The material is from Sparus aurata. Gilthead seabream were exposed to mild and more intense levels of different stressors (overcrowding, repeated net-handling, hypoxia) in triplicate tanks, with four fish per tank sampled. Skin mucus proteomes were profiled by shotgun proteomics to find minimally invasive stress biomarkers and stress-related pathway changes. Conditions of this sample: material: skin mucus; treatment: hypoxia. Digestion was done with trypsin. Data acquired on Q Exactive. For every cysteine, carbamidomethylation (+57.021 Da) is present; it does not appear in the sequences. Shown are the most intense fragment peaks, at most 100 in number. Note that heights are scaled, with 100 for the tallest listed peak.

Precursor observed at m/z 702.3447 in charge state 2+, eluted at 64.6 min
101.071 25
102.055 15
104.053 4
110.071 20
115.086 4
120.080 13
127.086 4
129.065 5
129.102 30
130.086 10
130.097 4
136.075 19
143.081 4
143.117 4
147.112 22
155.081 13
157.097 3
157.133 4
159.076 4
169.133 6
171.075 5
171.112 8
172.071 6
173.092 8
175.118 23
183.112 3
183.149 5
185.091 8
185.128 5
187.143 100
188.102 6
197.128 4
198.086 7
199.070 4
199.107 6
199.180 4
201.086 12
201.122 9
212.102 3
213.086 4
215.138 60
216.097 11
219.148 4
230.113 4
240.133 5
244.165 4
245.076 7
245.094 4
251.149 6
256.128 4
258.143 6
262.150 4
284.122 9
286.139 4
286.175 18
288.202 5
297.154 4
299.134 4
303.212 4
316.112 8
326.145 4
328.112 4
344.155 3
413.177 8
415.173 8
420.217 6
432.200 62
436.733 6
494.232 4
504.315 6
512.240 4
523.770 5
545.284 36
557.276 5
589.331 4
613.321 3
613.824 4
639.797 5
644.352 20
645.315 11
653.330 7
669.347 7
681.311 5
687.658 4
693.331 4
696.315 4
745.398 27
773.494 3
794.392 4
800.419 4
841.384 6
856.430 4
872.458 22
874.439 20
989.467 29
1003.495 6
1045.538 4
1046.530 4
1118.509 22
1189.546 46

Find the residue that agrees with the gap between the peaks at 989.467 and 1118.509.
Difference 129.042, in line with glutamate (E) (residue mass 129.043).

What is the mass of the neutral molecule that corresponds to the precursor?
Computed: 1402.675 Da. Method: (m/z − 1.00728) × 2.

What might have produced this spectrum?
TLAEDETVLPCR, probability 0.99

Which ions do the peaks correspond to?
  187.143 a2
  432.200 y3
  215.138 b2
  1189.546 y10
  545.284 y4
  989.467 y8
  745.398 y6
  175.118 y1
  1118.509 y9
  874.439 y7
  644.352 y5
  286.175 b3
  102.055 immonium E
  201.086 AE internal
  201.122 TV internal
  316.112 AED internal
  415.173 y3-NH3
  173.092 AE-CO internal
  245.076 ED internal
  841.384 b8-H2O
  185.128 LA internal
  197.128 b2-H2O
  157.133 LA-CO internal
  693.331 precursor-H2O²⁺
  856.430 y7-H2O
  183.112 TV-H2O internal